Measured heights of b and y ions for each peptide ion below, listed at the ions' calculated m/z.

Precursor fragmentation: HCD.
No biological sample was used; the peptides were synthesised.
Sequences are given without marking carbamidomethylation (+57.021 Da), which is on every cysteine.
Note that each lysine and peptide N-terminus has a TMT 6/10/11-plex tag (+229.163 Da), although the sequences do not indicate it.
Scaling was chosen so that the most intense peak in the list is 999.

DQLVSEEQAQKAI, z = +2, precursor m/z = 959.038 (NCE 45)
> 345.197=999 b1
> 473.256=909 b2
> 560.397=120 y3
> 586.340=519 b3
> 685.408=260 b4
> 688.456=50 y4
> 759.493=50 y5
> 772.440=100 b5
> 887.551=20 y6
> 901.483=80 b6
> 1016.594=10 y7
> 1030.525=80 b7
> 1158.584=50 b8
> 1229.621=20 b9
> 1232.668=20 y9
> 1357.680=10 b10

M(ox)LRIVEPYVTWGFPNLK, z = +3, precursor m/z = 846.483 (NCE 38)
> 350.731=190 y4 2+
> 376.276=500 y1
> 424.266=30 y5 2+
> 489.360=310 y2
> 494.297=50 b6 2+
> 542.823=60 b7 2+
> 603.403=270 y3
> 624.355=160 b8 2+
> 673.889=90 b9 2+
> 700.456=999 y4
> 724.413=80 b10 2+
> 904.545=250 y6
> 987.586=30 b6
> 1090.625=70 y7
> 1191.672=50 y8

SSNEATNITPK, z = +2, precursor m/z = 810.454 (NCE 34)
> 317.202=80 b1
> 376.276=140 y1
> 404.234=40 b2
> 473.328=999 y2
> 518.277=60 b3
> 574.376=250 y3
> 647.320=200 b4
> 687.460=70 y4
> 718.357=150 b5
> 819.405=120 b6
> 902.551=90 y6
> 933.448=270 b7
> 973.588=80 y7
> 1046.532=200 b8
> 1147.579=270 b9

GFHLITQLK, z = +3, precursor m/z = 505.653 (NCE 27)
> 286.163=430 b3 2+
> 309.213=30 y3 2+
> 342.705=999 b4 2+
> 359.737=100 y4 2+
> 376.276=370 y1
> 399.247=410 b5 2+
> 416.279=20 y5 2+
> 434.260=30 b2
> 449.771=190 b6 2+
> 472.821=10 y6 2+
> 489.360=390 y2
> 513.800=220 b7 2+
> 570.342=90 b8 2+
> 571.319=320 b3
> 617.418=210 y3
> 684.403=140 b4
> 718.466=470 y4
> 797.487=60 b5
> 831.550=90 y5
> 898.535=10 b6

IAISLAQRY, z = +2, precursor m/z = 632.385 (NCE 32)
> 182.081=30 y1
> 338.182=50 y2
> 343.254=410 b1
> 414.291=300 b2
> 466.241=50 y3
> 527.375=260 b3
> 537.278=60 y4
> 541.848=480 b8 2+
> 614.407=340 b4
> 650.362=60 y5
> 727.492=390 b5
> 737.394=300 y6
> 798.529=460 b6
> 850.478=310 y7
> 921.515=999 y8
> 926.587=210 b7

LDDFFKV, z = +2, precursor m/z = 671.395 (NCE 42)
> 343.254=230 b1
> 458.281=430 b2
> 475.344=270 y2
> 573.308=999 b3
> 612.855=80 b6 2+
> 622.413=180 y3
> 720.377=280 b4
> 769.481=290 y4
> 867.445=190 b5
> 884.508=230 y5
> 999.535=130 y6

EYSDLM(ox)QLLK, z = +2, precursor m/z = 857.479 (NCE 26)
> 359.213=490 b1
> 376.276=979 y1
> 489.360=450 y2
> 522.276=240 b2
> 602.444=220 y3
> 609.308=120 b3
> 724.335=999 b4
> 730.502=200 y4
> 837.419=230 b5
> 877.538=80 y5
> 984.455=150 b6
> 990.622=440 y6
> 1112.513=120 b7
> 1192.681=120 y8
> 1225.597=160 b8
> 1338.681=310 b9
> 1355.744=160 y9

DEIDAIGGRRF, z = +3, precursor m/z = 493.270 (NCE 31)
> 296.669=20 y5 2+
> 322.187=20 y2
> 345.197=90 b1
> 353.211=30 y6 2+
> 388.730=799 y7 2+
> 446.243=70 y8 2+
> 474.240=280 b2
> 502.785=40 y9 2+
> 567.307=80 y10 2+
> 578.812=20 b9 2+
> 587.324=170 b3
> 592.331=70 y5
> 702.351=999 b4
> 705.415=10 y6
> 773.388=390 b5
> 776.453=20 y7
> 886.472=20 b6